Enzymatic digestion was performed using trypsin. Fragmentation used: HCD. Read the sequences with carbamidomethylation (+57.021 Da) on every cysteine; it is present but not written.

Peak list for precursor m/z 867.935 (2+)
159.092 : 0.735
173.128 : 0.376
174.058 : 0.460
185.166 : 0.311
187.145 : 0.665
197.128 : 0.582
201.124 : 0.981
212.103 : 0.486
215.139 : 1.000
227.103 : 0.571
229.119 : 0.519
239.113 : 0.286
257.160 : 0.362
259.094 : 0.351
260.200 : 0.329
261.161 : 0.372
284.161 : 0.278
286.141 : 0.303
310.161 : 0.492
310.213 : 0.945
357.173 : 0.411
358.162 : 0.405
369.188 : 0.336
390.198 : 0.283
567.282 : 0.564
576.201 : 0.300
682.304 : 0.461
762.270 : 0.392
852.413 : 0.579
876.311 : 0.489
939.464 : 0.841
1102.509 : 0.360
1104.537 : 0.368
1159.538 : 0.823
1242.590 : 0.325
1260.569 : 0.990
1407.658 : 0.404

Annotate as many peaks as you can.
y5 567.282; y6 682.304; y8 852.413; y10 1102.509; y11 1159.538; y12 1260.569; y13 1407.658; b2 215.139; b2-H2O 197.128; b3-H2O 310.213; a2 187.145; internal GID 286.141

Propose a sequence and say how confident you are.
#1 ITLFTGYSGIDGDTFK	99%